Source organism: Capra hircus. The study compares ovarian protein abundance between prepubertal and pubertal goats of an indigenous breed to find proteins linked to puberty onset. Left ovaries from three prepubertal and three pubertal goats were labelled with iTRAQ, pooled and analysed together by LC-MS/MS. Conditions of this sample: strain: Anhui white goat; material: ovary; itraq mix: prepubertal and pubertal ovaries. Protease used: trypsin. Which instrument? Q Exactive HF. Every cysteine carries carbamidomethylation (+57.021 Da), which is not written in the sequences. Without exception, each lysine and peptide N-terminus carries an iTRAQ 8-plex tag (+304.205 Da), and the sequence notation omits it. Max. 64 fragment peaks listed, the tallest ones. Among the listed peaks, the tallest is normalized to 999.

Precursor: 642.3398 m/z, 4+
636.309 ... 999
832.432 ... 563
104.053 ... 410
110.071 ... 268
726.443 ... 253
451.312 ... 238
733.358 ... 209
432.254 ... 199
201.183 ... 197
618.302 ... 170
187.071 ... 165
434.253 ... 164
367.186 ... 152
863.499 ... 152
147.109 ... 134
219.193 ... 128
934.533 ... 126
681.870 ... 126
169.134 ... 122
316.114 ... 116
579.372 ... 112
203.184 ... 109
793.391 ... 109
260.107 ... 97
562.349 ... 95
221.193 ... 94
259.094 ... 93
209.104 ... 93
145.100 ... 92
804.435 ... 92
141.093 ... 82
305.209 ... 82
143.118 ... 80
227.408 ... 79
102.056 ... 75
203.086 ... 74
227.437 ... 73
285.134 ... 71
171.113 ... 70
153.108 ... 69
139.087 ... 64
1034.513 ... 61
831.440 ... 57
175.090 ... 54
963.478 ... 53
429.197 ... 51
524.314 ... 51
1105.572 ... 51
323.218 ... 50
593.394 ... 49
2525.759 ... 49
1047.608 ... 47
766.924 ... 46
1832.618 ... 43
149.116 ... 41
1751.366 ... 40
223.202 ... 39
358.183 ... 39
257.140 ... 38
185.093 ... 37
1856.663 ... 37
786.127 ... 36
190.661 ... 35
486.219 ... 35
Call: ESDPVMAGIGEEIAHFQK, 99%
Chemical formula: C99[13C]14H180N28[15N]2O35S
Calculated mass: 2565.3358 Da
Precursor mass error: -2.2 ppm
Bonds covered: 13 of 17
Measured neutral mass: 2565.330 Da
Marked peaks:
* 102.06 = imm E
* 104.05 = imm M
* 110.07 = imm H
* 143.12 = GI-CO internal
* 171.11 = GI internal
* 175.09 = MA-CO internal
* 187.07 = GE internal
* 203.09 = MA internal
* 209.10 = AH internal
* 257.14 = HF-CO internal
* 259.09 = EE internal
* 260.11 = MAG internal
* 285.13 = HF internal
* 305.21 = cleaved tag
* 316.11 = GEE internal
* 429.20 = IGEE internal
* 432.25 = y4++
* 434.25 = b1
* 451.31 = y1
* 524.31 = y6++
* 562.35 = y2-NH3
* 579.37 = y2
* 618.30 = b3-H2O
* 636.31 = b3
* 681.87 = y9++
* 726.44 = y3
* 733.36 = b4
* 766.92 = y11++
* 804.44 = a5
* 832.43 = b5
* 863.50 = y4
* 934.53 = y5
* 963.48 = b6
* 1034.51 = b7
* 1047.61 = y6